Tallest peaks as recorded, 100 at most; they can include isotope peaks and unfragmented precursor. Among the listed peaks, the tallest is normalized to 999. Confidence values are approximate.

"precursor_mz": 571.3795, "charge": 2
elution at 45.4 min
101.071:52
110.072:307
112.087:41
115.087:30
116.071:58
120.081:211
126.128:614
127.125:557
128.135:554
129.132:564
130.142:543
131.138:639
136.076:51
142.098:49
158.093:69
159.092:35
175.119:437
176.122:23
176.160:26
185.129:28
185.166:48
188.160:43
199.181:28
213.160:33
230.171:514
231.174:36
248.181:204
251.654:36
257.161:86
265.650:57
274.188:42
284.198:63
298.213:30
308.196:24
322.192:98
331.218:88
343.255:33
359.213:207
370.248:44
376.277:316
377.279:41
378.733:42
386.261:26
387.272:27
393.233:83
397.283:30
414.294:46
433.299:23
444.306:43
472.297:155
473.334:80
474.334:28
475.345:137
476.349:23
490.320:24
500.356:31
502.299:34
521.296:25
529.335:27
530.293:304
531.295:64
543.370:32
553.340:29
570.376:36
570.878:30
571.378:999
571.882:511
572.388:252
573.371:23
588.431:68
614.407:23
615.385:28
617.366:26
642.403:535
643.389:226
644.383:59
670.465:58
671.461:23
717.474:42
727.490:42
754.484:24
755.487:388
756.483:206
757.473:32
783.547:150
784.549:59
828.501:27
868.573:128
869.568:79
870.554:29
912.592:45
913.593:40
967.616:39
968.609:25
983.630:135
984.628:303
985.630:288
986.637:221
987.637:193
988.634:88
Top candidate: [TMT6plex]-ELVALLVR
Reliability: firm, 99%
Theoretical neutral mass: 1140.7433 Da
Explained intensity: 63%
Bond coverage: 6 of 7
Source protein: Cytochrome P450 1B1 (CYP1B1, Q16678)
Taxon: Homo sapiens
Peak labels:
112.087	immonium R-NH3
126.128	reporter
127.125	reporter
128.135	reporter
129.132	reporter
130.142	reporter
131.138	reporter
158.093	y1-NH3+
175.119	y1+
176.122	y1+ isotope
230.171	cleaved tag
231.174	cleaved tag isotope
257.161	y2-NH3+
274.188	y2+
284.198	int(LVA)
298.213	int(ALL)
331.218	a1+
359.213	b1+
370.248	y3-NH3+
387.272	y3+
397.283	int(LVAL)
444.306	a2+
472.297	b2+
500.356	y4+
543.370	a3+
571.378	parent++
571.882	parent++ isotope
572.388	parent++ 2nd isotope
614.407	a4+
642.403	b4+
670.465	y6+
727.490	a5+
755.487	b5+
783.547	y7+
784.549	y7+ isotope
868.573	b6+

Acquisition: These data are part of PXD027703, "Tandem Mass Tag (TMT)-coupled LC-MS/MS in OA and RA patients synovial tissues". The sample derives from Homo sapiens. Sample details: run type: fraction series; material: synovial tissue; mixed groups: rheumatoid arthritis pools and osteoarthritis pools; extract: high pH reversed-phase peptide fraction. The protease used was trypsin. Fragment spectra were generated by HCD and measured on Q Exactive.